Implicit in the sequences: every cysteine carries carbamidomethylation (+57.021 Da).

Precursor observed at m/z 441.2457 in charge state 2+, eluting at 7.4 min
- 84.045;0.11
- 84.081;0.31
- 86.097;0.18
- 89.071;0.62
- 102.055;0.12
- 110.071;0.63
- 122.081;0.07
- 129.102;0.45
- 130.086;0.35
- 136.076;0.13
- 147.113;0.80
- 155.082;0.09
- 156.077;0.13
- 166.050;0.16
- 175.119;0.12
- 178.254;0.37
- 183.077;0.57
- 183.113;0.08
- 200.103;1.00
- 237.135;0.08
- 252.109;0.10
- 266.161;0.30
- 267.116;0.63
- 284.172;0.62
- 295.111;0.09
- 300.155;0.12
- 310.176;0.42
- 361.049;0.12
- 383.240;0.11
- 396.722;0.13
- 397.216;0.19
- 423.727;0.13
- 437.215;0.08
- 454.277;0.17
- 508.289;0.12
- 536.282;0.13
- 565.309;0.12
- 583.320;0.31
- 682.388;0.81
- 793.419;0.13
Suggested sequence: AQVEAVHK
Confidence: 99%
Error: +0.2 ppm
Bonds covered: 6 of 7
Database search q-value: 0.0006
Source protein: Band 4.1-like protein 5 (EPB41L5, Q9HCM4)
Position in protein: 569-576
Neutral mass: 880.477 Da
Peak annotations:
* 147.113 = y1
* 284.172 = y2
* 383.240 = y3
* 454.277 = y4
* 583.320 = y5
* 682.388 = y6
* 200.103 = b2
* 129.102 = y1-H2O
* 130.086 = y1-NH3
* 266.161 = y2-H2O
* 565.309 = y5-H2O
* 793.419 = y7-NH3
* 396.722 = y7-H2O++
* 397.216 = y7-NH3++
* 183.077 = b2-NH3
* 237.135 = int. VH
* 300.155 = int. VEA
* 437.215 = int. EAVH
* 84.045 = imm E-H2O
* 84.081 = imm K-NH3
* 102.055 = imm E
* 110.071 = imm H

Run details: The sample was taken from Homo sapiens. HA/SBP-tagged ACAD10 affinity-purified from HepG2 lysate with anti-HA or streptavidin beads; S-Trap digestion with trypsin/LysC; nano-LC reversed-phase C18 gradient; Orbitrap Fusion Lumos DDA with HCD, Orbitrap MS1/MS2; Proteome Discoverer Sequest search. Sample conditions: material: cell lysate affinity pull-down; extract: anti-HA pull-down. Protease used: trypsin. MS/MS on Orbitrap Fusion Lumos, fragmentation by HCD.